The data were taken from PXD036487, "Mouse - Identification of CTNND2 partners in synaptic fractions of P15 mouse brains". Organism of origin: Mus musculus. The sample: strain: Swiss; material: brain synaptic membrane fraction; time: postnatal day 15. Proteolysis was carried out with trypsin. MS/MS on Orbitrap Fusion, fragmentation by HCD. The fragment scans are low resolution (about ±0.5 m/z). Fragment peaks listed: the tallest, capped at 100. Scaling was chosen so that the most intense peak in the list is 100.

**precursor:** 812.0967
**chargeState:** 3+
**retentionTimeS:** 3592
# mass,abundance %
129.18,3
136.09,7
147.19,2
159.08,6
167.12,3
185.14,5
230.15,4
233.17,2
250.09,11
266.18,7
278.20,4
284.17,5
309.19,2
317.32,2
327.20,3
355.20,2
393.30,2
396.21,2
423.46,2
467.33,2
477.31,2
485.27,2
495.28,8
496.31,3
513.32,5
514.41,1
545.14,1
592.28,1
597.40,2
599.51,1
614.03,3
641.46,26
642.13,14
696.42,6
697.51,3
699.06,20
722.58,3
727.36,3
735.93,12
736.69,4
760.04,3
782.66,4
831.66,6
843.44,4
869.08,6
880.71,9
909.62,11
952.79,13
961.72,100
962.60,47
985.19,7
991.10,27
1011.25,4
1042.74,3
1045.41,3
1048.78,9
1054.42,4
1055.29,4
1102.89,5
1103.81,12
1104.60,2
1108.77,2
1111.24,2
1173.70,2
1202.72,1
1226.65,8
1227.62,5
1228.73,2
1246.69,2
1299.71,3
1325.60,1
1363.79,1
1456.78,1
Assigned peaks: [(843.44, "y8"), (1226.65, "y12"), (614.03, "y12²⁺"), (1456.78, "y14"), (961.72, "y19²⁺"), (641.46, "y19³⁺"), (1011.25, "y20²⁺"), (735.93, "y22³⁺"), (159.08, "b2"), (230.15, "b3"), (327.20, "b4"), (513.32, "b6"), (909.62, "b19²⁺"), (952.79, "y19-H2O²⁺"), (396.21, "b5-H2O"), (495.28, "b6-H2O"), (485.27, "a6"), (496.31, "b6-H2O+i"), (514.41, "b6+i"), (1227.62, "y12+i")]
Top candidate: SAAPSVPPASLMVPGTKPEAGLNSR [0.90]
Mods: none | Chemical formula: C105H176N30O34S | Mass error: -0.1 ppm | Taxon: Mus musculus | Order taken from the database: S1-A2, P7-L11, M12-V13, P14-K17, P18-E19, A20-R25